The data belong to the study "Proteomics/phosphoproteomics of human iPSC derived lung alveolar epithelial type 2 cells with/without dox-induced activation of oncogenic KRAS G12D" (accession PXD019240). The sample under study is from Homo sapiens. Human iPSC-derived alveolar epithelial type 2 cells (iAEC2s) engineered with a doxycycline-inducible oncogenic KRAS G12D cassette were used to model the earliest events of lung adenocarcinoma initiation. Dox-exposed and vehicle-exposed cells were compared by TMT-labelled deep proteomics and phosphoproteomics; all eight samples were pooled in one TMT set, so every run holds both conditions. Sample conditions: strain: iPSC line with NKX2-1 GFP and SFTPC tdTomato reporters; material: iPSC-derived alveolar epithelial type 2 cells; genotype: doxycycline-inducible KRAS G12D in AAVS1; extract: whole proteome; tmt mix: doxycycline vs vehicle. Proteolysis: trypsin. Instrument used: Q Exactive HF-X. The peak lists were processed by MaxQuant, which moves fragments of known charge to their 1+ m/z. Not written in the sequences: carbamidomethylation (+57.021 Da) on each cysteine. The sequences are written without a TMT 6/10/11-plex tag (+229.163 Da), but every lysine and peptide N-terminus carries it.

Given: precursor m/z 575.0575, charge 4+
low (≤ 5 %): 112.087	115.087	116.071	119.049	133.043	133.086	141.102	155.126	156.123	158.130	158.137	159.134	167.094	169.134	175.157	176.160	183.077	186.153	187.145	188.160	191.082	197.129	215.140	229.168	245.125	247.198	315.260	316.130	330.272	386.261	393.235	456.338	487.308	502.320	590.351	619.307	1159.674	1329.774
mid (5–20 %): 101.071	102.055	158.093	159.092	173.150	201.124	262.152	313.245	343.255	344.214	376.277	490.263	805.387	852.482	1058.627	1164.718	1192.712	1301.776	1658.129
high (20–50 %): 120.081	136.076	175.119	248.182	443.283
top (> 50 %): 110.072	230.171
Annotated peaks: 175.12 -> y1; 262.15 -> y2; 490.26 -> y4; 619.31 -> y5; 805.39 -> y6; 344.21 -> b1; 443.28 -> b2; 590.35 -> b3; 1192.71 -> b7; 1329.77 -> b8; 158.09 -> y1-17; 245.13 -> y2-17; 1164.72 -> a7; 1301.78 -> a8; 316.13 -> int(WE); 502.32 -> int(SGK); 102.06 -> imm E; 110.07 -> imm H; 112.09 -> imm R-17; 120.08 -> imm F; 136.08 -> imm Y; 159.09 -> imm W; 230.17 -> cleaved tag
Leading candidate: NVFTSGKHYWEVESR, probability 99%
Mods: only the fixed ones
Molecular formula: C99[13C]8H159N25[15N]2O29
Theoretical neutral mass: 2296.2006 Da
Intensity explained: 69%
Source protein: E3 ubiquitin-protein ligase TRIM4 (TRIM4, Q9C037)
Location: 373-387
Species: Homo sapiens
Residues whose order the peaks leave open: T4-K7, V12-E13